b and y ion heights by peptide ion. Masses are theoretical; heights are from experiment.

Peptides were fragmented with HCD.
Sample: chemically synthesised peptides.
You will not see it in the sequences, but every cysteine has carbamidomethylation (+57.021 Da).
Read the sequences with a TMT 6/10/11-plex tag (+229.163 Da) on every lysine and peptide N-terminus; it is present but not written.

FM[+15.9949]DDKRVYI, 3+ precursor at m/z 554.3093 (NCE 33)
295.165=5 y(2)
454.300=100 y(5)++
511.813=33 y(6)++
639.301=10 b(3)
754.328=14 b(4)

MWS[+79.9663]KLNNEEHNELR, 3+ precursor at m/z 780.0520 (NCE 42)
175.119=100 y(1)
288.203=85 y(2)
361.211=51 b(1)
417.246=12 y(3)
531.289=17 y(4)
547.290=19 b(2)
668.347=44 y(5)
797.390=23 y(6)
812.934=7 y(11)++
926.433=9 y(7)
1040.476=6 y(8)
1154.518=12 y(9)
1267.603=7 y(10)

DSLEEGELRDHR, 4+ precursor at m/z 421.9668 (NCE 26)
175.119=13 y(1)
292.157=2 y(4)++
294.823=1 y(7)+++
312.178=80 y(2)
345.197=9 b(1)
348.699=13 y(5)++
413.220=3 y(6)++
427.205=1 y(3)
432.229=100 b(2)
441.731=39 y(7)++
506.252=60 y(8)++
545.313=60 b(3)
570.773=51 y(9)++
674.356=16 b(4)

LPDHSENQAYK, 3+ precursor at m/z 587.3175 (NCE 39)
343.254=30 b(1)
346.700=52 b(4)++
376.276=52 y(1)
390.216=42 b(5)++
454.737=22 b(6)++
511.759=26 b(7)++
539.339=56 y(2)
555.334=100 b(3)
575.788=15 b(8)++
603.309=6 y(8)++
610.376=51 y(3)
692.393=16 b(4)
738.435=11 y(4)
852.478=10 y(5)
981.520=7 y(6)

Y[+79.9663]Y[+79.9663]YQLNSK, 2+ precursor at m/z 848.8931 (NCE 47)
376.276=47 y(1)
463.308=36 y(2)
473.200=100 b(1)
577.351=26 y(3)
690.435=21 y(4)
716.230=35 b(2)
818.493=8 y(5)
879.293=10 b(3)
981.557=4 y(6)
1007.351=12 b(4)

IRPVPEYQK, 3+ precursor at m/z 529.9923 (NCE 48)
250.181=25 b(2)++
298.708=16 b(3)++
343.254=62 b(1)
348.242=11 b(4)++
376.276=100 y(1)
396.768=16 b(5)++
461.290=41 b(6)++
499.355=20 b(2)
504.334=48 y(2)
542.821=4 b(7)++
596.408=7 b(3)
606.851=4 b(8)++
695.477=7 b(4)
796.440=14 y(4)
921.572=23 b(6)
1084.635=4 b(7)
1089.614=4 y(7)

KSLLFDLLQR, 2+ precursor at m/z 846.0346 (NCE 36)
175.119=37 y(1)
303.178=5 y(2)
416.262=4 y(3)
524.352=4 b(5)++
529.346=100 y(4)
581.865=62 b(6)++
587.428=19 b(1)
638.407=37 b(7)++
644.373=4 y(5)
674.460=7 b(2)
694.950=21 b(8)++
758.979=13 b(9)++
787.544=8 b(3)
791.441=5 y(6)
900.628=11 b(4)
904.525=5 y(7)
1017.609=5 y(8)
1047.697=8 b(5)
1104.641=18 y(9)
1162.724=75 b(6)
1275.808=12 b(7)
1388.892=11 b(8)
1516.950=15 b(9)

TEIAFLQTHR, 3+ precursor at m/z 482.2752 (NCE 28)
156.593=1 y(2)++
175.119=14 y(1)
207.116=3 y(3)++
271.146=6 y(4)++
312.178=11 y(2)
327.688=20 y(5)++
331.218=2 b(1)
401.222=20 y(6)++
413.226=44 y(3)
436.741=6 y(7)++
460.260=37 b(2)
541.284=86 y(4)
573.345=50 b(3)
644.382=100 b(4)
654.368=46 y(5)
791.450=59 b(5)
801.437=22 y(6)
872.474=5 y(7)
904.534=8 b(6)

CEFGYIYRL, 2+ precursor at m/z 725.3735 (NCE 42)
390.201=31 b(1)
451.266=10 y(3)
519.243=43 b(2)
666.312=24 b(3)
723.333=100 b(4)
784.435=8 y(6)
886.397=91 b(5)
931.504=14 y(7)
999.481=18 b(6)
1060.546=9 y(8)

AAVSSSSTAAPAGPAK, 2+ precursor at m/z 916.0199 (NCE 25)
301.207=9 b(1)
372.244=12 b(2)
376.276=16 y(1)
471.313=25 b(3)
544.366=14 y(3)
558.345=12 b(4)
601.387=21 y(4)
645.377=8 b(5)
672.424=3 y(5)
732.409=9 b(6)
769.477=100 y(6)
819.441=8 b(7)
840.514=26 y(7)
911.551=13 y(8)
920.489=12 b(8)
991.526=26 b(9)
1012.599=8 y(9)
1062.563=85 b(10)
1099.631=9 y(10)
1159.616=2 b(11)
1186.663=7 y(11)
1230.653=10 b(12)
1273.695=7 y(12)
1287.674=8 b(13)
1360.727=19 y(13)
1455.764=6 b(15)
1459.795=6 y(14)
1530.833=5 y(15)